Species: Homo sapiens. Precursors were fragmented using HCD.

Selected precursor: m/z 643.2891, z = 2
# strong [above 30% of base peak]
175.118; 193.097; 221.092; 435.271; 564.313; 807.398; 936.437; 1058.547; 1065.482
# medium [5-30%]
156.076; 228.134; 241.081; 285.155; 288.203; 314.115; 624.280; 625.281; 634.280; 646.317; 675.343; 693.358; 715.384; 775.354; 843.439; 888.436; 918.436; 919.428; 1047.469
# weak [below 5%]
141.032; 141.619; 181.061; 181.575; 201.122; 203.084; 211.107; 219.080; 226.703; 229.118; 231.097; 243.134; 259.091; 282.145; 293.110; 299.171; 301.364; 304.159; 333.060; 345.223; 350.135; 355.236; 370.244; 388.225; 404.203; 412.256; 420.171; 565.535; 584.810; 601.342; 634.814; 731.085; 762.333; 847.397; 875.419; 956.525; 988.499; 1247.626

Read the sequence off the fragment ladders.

Converting the precursor at m/z 643.2891 (2+) to neutral mass gives 1284.564 Da.

y ladder as read from the C-terminus, with water plus a proton (19.018) as the base:
y1 175.118: +156.100 = R
y2 288.203: +113.085 = L/I
y3 435.271: +147.068 = F
y4 564.313: +129.042 = E
y5 693.358: +129.045 = E
y6 807.398: +114.040 = N
y7 936.437: +129.039 = E
y8 1065.482: +129.045 = E
The gap from the last y ion to the whole peptide (MH+) is 220.09, which corresponds to tentatively G + Y, order unknown

b series from the N-terminal end, starting value H+ (1.007):
b2 221.092: +220.085 = tentatively G + Y, order unknown
b3 350.135: +129.043 = E

These singly charged ions give only part of the sequence: (220.085 Da)EENEEFLR. Mass does not tell L from I, so L stands for either.

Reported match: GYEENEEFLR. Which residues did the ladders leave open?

220.085 = GY (calculated 220.085)
The whole peptide comes to 1284.562 Da, against 1284.564 measured.

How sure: near certain
What each peak is: y1 175.118, y2 288.203, y3 435.271, y4 564.313, y5 693.358, y6 807.398, y6^2 404.203, y7 936.437, y8 1065.482, b2 221.092, b3 350.135, y5-H2O 675.343, y7-H2O 918.436, y8-H2O 1047.469, b2-H2O 203.084, a2 193.097, parent-H2O^2 634.280, EE-CO internal 231.097, EE-H2O internal 241.081, EE internal 259.091